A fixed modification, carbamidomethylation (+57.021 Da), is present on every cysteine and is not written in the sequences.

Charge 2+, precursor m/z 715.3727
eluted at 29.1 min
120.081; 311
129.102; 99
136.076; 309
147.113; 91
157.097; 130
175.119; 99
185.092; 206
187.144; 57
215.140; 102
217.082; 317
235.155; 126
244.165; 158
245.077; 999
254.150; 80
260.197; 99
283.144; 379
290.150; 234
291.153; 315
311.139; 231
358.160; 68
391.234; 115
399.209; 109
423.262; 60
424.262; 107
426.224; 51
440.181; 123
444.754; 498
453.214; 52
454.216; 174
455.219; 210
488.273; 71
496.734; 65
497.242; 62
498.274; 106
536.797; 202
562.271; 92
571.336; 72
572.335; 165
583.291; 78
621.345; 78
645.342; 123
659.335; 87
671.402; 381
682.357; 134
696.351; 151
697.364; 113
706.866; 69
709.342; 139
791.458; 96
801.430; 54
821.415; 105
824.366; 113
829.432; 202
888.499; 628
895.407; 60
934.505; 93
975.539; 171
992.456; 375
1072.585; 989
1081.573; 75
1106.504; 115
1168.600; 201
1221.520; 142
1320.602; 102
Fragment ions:
| m/z | ion |
|---|---|
| 147.113 | y1 +K |
| 244.165 | y2 +P |
| 391.234 | y3 +F |
| 621.345 | y5 +MV |
| 791.458 | y7 +GL |
| 888.499 | y8 +P |
| 444.754 | y8++ |
| 975.539 | y9 +S |
| 488.273 | y9++ |
| 1072.585 | y10 +P |
| 536.797 | y10++ |
| 245.077 | b2 +DQ[Deamidated] |
| 358.160 | b3 +I |
| 455.219 | b4 +P |
| 129.102 | y1-H2O |
| 217.082 | a2 |
| 706.866 | precursor-NH3++ |
| 157.097 | int. PS-CO |
| 185.092 | int. PS |
| 399.209 | int. PGLM |
| 498.274 | int. PGLMV |
| 583.291 | int. PSPGLM |
| 645.342 | int. PGLMVF |
| 120.081 | F immonium |
Ranking:
#1 DQ[Deamidated]IPSPGLMVFPK, secure, 99%
Modifications: deamidation on Q2
Calculated monoisotopic mass: 1428.7323 Da
Explained intensity: 51%
Bonds covered: 9 of 12
Protein: Sodium/potassium-transporting ATPase subunit beta-3 (ATP1B3, P54709)
Species: Homo sapiens
Measured neutral mass: 1428.731 Da
Residues the ladder does not order: D1-Q2, G7-L8, M9-V10

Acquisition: Sampled organism(s): Homo sapiens. Experimental condition: run type: fraction series; strain: HEK293; material: cells; fraction: 12. Proteolytic enzyme: trypsin. The data were collected using HCD fragmentation.